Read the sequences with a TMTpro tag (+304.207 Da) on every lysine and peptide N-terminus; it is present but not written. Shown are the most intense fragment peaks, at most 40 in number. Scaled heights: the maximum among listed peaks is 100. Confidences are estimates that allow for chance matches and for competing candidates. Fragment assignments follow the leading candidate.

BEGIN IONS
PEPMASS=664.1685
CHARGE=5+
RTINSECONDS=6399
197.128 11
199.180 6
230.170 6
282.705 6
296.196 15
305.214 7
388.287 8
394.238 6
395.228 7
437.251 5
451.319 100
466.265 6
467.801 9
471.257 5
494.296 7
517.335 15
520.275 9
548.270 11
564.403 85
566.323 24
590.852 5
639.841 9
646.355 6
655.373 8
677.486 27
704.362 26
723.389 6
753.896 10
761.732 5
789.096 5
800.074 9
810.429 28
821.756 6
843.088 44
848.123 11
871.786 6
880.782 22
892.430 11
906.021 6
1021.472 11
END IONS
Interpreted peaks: 451.319 y1 +K, 564.403 y2 +L, 282.705 y2++, 677.486 y3 +I, 906.021 y11++, 566.323 b4++, 639.841 b5++ +M(ox), 704.362 b6++ +E, 753.896 b7++ +V, 723.389 b11+++, 761.732 b12+++ +D, 800.074 b13+++ +D, 843.088 b14+++ +E, 880.782 b15+++ +I, 467.801 b3-H3PO4++, 517.335 b4-H3PO4++, 590.852 b5-H3PO4++, 655.373 b6-H3PO4++, 305.214 tag ion
Top candidate: KS(ph)QVM(ox)EVGGDKDDEIILK, 98%
Mods: phosphorylation on S2 and oxidation on M5 | Chemical formula: C117[13C]28H247N26[15N]8O47PS | Monoisotopic mass: 3315.8143 Da | Mass error: -2.5 ppm | Share of listed intensity explained: 70% | Cleavages seen: 11 of 17 | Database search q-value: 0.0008 | Observed mass: 3315.806 Da | Residues whose order the peaks leave open: K1-V4, G8-K11

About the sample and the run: TMT-labelled peptides enriched for phosphopeptides (pS/pT/pY), fractionated, analysed by LC-MS with a 180 min gradient. Experimental condition: fraction: 1. Protein digestion was performed with trypsin. For these spectra the fragmentation method was HCD.